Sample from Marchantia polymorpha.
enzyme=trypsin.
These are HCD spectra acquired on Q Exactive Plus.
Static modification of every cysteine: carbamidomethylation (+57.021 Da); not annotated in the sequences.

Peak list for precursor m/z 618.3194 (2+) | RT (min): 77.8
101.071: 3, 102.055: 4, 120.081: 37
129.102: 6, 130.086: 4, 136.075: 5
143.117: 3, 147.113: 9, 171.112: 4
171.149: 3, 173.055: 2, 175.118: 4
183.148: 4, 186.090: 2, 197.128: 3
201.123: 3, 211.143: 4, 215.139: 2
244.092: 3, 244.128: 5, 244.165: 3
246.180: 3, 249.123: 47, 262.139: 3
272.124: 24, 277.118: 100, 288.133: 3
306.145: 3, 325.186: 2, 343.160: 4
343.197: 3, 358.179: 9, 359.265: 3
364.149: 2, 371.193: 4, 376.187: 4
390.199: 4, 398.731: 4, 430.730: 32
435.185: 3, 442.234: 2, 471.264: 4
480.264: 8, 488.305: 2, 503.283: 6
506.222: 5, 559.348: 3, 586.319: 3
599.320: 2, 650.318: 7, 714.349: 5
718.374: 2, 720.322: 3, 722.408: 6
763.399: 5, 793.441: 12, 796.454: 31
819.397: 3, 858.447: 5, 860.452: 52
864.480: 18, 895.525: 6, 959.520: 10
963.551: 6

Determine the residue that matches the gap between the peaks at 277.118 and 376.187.
Subtraction gives 99.069, which matches the residue mass of valine (V) (99.068).

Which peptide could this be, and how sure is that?
FEVPLM(ox)IQDK 0.99

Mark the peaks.
Q immonium 101.07, E immonium 102.06, F immonium 120.08, y1-H2O 129.10, y1-NH3 130.09, y1 147.11, internal PL-CO 183.15, internal VP 197.13, internal PL 211.14, internal QD 244.09, y2-H2O 244.13, a2 249.12, y2 262.14, b2 277.12, b3-H2O 358.18, b3 376.19, y3 390.20, y7-CH4SO(2+) 398.73, y7(2+) 430.73, y8-H2O(2+) 471.26, y8(2+) 480.26, y4 503.28, b5 586.32, internal PLM(ox)IQ 599.32, y5 650.32, internal PLM(ox)IQD 714.35, y6 763.40, y7-CH4SO 796.45, y7 860.45, y8-CH4SO 895.53, y8 959.52

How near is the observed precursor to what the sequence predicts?
The error is -2.0 ppm relative to the theoretical m/z of 618.3207.

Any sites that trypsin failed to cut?
The peptide contains none.